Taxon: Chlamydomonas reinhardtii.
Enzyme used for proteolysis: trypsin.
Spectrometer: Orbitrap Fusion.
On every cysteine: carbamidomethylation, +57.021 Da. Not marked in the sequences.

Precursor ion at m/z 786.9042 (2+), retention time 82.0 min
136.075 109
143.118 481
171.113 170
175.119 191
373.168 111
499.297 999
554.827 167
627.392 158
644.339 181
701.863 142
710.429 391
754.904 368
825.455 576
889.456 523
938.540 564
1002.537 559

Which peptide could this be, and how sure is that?
GLDDGLLDM[Oxidation]KPGGIR, confident, 99%

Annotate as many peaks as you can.
143.118 (a2), 171.113 (b2), 175.119 (y1), 499.297 (y5), 627.392 (y6), 644.339 (y12++), 710.429 (y7-CH4SO), 754.904 (prec-CH4SO++), 825.455 (y8-CH4SO), 889.456 (y8), 938.540 (y9-CH4SO), 1002.537 (y9)

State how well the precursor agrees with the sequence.
Using the theoretical m/z of 786.9061, one obtains an error of -2.5 ppm.

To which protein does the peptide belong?
peptidylprolyl isomerase (CHLRE_12g530300v5, A8IW09), residues 149 to 163.